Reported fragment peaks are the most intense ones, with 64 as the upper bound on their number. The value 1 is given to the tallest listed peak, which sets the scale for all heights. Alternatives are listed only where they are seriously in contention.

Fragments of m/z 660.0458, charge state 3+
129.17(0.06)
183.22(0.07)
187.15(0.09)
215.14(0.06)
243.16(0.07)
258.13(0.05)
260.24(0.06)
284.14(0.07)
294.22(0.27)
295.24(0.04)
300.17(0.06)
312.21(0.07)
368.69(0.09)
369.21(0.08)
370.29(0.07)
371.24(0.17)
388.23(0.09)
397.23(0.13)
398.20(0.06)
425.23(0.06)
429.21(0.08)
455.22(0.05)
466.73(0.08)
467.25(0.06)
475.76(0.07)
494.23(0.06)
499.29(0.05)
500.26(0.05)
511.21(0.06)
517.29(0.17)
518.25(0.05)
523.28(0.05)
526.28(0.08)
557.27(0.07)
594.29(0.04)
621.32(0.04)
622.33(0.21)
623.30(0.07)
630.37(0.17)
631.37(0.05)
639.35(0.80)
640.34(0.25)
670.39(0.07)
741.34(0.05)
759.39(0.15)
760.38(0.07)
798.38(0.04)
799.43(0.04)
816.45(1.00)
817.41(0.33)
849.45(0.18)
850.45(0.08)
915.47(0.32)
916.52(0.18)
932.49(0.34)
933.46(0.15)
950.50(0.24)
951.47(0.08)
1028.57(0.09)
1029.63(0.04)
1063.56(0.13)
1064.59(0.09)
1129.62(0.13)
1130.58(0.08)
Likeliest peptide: KNPDALPITLVGEIEQLK (near certain, 99%)
Mods: none | Formula: C89H152N22O28 | Calculated monoisotopic mass: 1977.1146 Da | Error: +0.5 ppm | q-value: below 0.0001 | Residues the ladder does not order: K1-D4, L17-K18
Assigned peaks: y(1)-18 = 129.17, a(2) = 215.14, y(2) = 260.24, a(3) = 312.21, b(7)(2+) = 368.69, y(3)-17 = 371.24, y(3) = 388.23, b(8)(2+) = 425.23, b(4) = 455.22, b(9)-18(2+) = 466.73, b(9)(2+) = 475.76, y(4)-18 = 499.29, y(4) = 517.29, y(4)+i = 518.25, b(10)-18(2+) = 523.28, b(5) = 526.28, b(6)-18 = 621.32, b(6)-17 or y(11)(2+) = 622.33, y(5) = 630.37, y(5)+i = 631.37, b(6) = 639.35, b(6)+i = 640.34, y(12)(2+) = 670.39, y(6)-18 = 741.34, y(6) = 759.39, y(6)+i = 760.38, y(7)-18 = 798.38, y(7)-17 = 799.43, y(7) = 816.45, y(7)+i = 817.41, b(8) = 849.45, b(8)+i = 850.45, y(8) = 915.47, b(9)-18 = 932.49, b(9)-18+i = 933.46, b(9) = 950.50, b(9)+i = 951.47, y(9) = 1028.57, y(9)+i = 1029.63, b(10) = 1063.56, b(10)+i = 1064.59, y(10) = 1129.62, y(10)+i = 1130.58

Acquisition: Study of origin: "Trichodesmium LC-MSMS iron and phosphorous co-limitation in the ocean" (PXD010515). Source species: Trichodesmium erythraeum IMS101. Cleavage enzyme: trypsin. The mass spectrometer used for acquisition was Orbitrap Fusion. The fragment scans are low resolution (about ±0.5 m/z).